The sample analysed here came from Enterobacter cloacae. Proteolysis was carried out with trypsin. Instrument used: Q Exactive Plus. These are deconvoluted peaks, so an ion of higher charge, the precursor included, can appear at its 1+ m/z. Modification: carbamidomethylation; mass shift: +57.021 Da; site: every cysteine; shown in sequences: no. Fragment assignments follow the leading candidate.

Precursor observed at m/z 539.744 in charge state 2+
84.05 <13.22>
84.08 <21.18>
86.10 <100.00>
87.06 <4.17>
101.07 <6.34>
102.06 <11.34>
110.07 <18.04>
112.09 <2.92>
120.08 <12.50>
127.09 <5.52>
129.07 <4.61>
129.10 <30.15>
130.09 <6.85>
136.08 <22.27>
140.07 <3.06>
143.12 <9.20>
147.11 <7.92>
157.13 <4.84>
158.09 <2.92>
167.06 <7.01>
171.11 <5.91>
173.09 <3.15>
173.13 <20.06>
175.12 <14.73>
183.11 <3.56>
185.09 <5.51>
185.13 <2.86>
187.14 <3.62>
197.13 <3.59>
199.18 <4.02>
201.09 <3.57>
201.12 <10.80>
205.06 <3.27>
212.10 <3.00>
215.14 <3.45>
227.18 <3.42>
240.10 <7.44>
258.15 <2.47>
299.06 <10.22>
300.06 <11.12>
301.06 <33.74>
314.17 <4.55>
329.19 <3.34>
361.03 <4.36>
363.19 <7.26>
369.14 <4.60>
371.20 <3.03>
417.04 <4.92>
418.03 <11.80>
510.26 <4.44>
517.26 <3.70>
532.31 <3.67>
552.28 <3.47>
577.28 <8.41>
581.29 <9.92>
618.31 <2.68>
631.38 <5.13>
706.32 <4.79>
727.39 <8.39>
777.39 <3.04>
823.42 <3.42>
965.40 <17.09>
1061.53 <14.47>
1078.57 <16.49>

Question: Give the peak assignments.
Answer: 84.05 (Imm-E-H2O), 86.10 (Imm-L/I), 102.06 (Imm-E), 112.09 (Imm-R-NH3), 143.12 (a2+), 158.09 (y1-NH3+), 171.11 (b2+), 175.12 (y1+), 258.15 (b3+), 577.28 (y4+), 706.32 (y5+), 965.40 (y8+)

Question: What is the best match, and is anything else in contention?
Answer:
* IGSDETWDR, probability 0.99

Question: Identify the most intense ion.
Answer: At m/z 86.10 the ion is Imm-L/I, which denotes the immonium ion of leucine or isoleucine.

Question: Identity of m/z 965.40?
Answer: It is y8+ at m/z 965.40: the last 8 residues (GSDETWDR), charge 1+.

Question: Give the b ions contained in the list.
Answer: b2 and b3.

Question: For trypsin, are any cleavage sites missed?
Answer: Missed cleavages: none.